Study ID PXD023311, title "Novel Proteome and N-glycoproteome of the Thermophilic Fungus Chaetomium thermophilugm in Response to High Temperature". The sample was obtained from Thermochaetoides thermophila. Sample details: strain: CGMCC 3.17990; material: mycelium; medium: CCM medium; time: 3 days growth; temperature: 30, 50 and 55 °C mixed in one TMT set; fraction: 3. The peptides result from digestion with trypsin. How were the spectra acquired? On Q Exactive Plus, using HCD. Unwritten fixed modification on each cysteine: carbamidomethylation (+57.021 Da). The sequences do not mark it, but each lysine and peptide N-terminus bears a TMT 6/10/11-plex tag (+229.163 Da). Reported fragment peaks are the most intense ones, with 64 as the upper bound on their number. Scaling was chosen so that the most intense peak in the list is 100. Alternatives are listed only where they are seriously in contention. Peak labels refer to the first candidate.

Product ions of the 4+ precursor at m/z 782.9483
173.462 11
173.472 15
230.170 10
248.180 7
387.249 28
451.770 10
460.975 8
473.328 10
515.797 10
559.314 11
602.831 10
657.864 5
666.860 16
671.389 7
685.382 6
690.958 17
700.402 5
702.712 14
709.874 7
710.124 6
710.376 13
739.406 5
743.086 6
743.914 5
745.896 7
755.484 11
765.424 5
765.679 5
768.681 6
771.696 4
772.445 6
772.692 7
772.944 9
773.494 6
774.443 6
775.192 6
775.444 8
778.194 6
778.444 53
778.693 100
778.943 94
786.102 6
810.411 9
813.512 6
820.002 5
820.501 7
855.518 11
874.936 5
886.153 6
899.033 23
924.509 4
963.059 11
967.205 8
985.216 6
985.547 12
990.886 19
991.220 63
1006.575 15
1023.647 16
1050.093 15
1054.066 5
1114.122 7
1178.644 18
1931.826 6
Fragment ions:
mz,ion
778.69,precursor-NH3++++
778.94,precursor-NH3++++ 13C
778.44,precursor-H2O++++
387.25,b3++
899.03,y12++
1178.64,y17++
690.96,y8++
1023.65,y7
666.86,b8++
1006.58,y14++
1050.09,y15++
702.71,b13+++
710.38,b9++
855.52,y11++
559.31,b6++
963.06,y13++
755.48,y9++
515.80,b5++
451.77,b4++
602.83,b7++
473.33,y2
230.17,whole tag
810.41,b11++
460.98,y8+++
1114.12,y16++
745.90,b10++
671.39,y14+++
820.50,y10++ 13C
813.51,y5
743.09,y16+++
786.10,y17+++
773.49,b3
886.15,b18+++
820.00,y10++
874.94,b12++
700.40,y15+++
Candidates, best first:
1. KADEQSSQSAEEKPLPSRPK, secure
Chemical formula: C124[13C]16H234N32[15N]4O43
Protein: Chitin biosynthesis protein (CTHT_0012620, G0S177)
Position in protein: 328-347
Neutral mass: 3127.764 Da
Order not shown by the fragments: K1-D3, P14-L15, P16-R18, P19-K20